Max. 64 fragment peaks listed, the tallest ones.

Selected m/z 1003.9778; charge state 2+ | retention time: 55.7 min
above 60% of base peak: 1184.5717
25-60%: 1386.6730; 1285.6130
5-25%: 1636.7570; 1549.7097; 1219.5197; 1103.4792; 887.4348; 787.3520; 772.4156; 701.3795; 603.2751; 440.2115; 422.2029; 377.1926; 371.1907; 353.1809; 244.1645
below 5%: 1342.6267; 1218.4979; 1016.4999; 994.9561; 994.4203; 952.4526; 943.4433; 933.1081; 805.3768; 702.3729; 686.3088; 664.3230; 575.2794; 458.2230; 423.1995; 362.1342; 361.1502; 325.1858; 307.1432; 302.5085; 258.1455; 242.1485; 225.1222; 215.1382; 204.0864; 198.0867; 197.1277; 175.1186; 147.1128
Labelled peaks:
175.12	y1 +R
377.19	y3 +MA
701.38	y7
772.42	y8 +A
887.43	y9 +D
1184.57	y12 +PAE
1285.61	y13 +T
1386.67	y14 +T
1549.71	y15 +Y
1636.76	y16 +S
371.19	b3 +EIQ
458.22	b4 +S
225.12	b2-H2O
353.18	b3-H2O
440.21	b4-H2O
603.28	b5-H2O
805.38	b7-H2O
1103.48	b10-NH3
1218.50	b11-NH3
215.14	a2
994.96	p-H2O(2+)
242.15	IQ internal
325.19	PAGV internal
Candidate sequences:
- EIQSYTTPAEDAPAGVMAR, 0.99
Modified residues: none | Precursor mass error: -0.2 ppm

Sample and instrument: Sample organism: Nasonia vitripennis. The peptides come from proteins digested with trypsin. The measurements were made on Q Exactive HF.